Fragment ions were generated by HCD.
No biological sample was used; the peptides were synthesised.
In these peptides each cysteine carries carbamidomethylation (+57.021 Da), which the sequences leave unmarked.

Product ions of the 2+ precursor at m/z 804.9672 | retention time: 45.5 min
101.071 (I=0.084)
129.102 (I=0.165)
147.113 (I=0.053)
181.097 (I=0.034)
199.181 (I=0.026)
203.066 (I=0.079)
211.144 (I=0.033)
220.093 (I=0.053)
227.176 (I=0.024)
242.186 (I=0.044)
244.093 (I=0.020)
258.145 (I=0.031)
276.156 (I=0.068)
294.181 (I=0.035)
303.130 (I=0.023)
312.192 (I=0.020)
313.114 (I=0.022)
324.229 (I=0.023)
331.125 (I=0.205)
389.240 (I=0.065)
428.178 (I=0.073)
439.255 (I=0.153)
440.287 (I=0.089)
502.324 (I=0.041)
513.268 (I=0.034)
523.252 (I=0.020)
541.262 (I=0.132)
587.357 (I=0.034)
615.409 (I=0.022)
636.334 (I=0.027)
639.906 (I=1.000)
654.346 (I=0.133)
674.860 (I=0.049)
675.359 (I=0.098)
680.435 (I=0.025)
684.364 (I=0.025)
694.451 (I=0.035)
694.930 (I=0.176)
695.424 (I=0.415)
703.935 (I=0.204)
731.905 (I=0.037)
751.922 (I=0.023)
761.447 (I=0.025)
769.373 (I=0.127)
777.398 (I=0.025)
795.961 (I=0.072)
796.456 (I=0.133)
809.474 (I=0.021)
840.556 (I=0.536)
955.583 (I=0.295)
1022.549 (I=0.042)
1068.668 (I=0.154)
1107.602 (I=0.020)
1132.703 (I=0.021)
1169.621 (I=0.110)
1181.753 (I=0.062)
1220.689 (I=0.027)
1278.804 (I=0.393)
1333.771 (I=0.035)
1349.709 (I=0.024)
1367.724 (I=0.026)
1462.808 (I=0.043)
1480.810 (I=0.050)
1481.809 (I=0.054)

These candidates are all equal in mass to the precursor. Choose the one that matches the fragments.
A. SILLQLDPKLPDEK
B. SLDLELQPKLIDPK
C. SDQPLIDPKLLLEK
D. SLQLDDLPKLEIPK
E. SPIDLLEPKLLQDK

Candidate C: SDQPLIDPKLLLEK. Matching the b and y ions to the spectrum gives 6 for A, 4 for B, 24 for C, 4 for D and 4 for E.

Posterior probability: 99%
Assignments: {"101.071": "Imm-Q", "129.102": "y1-H2O", "147.113": "y1", "199.181": "int. LI-CO", "203.066": "b2", "211.144": "int. PL", "227.176": "int. LI", "242.186": "int. KL", "244.093": "int. DQ", "258.145": "y2-H2O", "276.156": "y2", "303.130": "a3", "313.114": "b3-H2O", "324.229": "int. PLI", "331.125": "b3", "389.240": "y3", "428.178": "b4", "439.255": "int. PLID", "502.324": "y4", "513.268": "a5", "523.252": "b5-H2O", "541.262": "b5", "615.409": "y5", "636.334": "b6-H2O", "639.906": "y11++", "654.346": "b6", "694.451": "int. PKLLLE", "694.930": "y12-H2O++", "695.424": "y12-NH3++", "703.935": "y12++", "731.905": "b13++", "761.447": "y13++", "769.373": "b7", "795.961": "p-H2O++", "796.456": "p-NH3++", "840.556": "y7", "955.583": "y8", "1068.668": "y9", "1107.602": "b10", "1181.753": "y10", "1220.689": "b11", "1278.804": "y11", "1333.771": "b12", "1462.808": "b13"}